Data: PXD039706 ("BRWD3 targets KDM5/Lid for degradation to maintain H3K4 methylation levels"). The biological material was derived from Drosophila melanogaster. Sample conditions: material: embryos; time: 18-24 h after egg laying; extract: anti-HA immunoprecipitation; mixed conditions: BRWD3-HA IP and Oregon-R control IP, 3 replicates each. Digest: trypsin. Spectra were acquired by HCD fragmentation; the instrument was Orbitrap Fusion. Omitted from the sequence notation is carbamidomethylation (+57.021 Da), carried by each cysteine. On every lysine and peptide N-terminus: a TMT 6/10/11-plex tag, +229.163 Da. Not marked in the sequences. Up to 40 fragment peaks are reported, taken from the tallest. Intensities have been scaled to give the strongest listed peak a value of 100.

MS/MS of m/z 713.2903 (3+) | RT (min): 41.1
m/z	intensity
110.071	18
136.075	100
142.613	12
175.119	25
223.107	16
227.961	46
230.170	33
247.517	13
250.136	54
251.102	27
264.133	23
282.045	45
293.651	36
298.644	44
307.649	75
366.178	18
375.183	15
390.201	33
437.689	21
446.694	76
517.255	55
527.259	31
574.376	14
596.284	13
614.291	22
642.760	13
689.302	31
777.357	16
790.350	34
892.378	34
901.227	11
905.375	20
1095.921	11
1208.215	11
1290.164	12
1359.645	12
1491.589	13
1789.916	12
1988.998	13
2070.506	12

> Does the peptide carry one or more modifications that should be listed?
Yes, namely oxidation on M12.

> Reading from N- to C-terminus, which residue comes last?
Residue: arginine (R).

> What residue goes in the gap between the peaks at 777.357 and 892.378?
Taking the difference yields 115.021, in agreement with aspartate (D), residue mass 115.027.

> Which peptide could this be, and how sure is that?
* CHSYDYNDTGDM(ox)VCR | near certain, 99%

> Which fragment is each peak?
110.071  imm(H)
136.075  imm(Y)
175.119  y1
223.107  int(SY-CO)
230.170  cleaved tag
251.102  int(SY)
264.133  b2(2+)
298.644  b3-H2O(2+)
307.649  b3(2+)
390.201  b1
437.689  b5-H2O(2+)
446.694  b5(2+)
517.255  y4-CH4SO
527.259  b2
596.284  b3-H2O
614.291  b3
642.760  b8(2+)
689.302  y6-CH4SO
777.357  b4
790.350  y7-CH4SO
892.378  b5
905.375  y8-CH4SO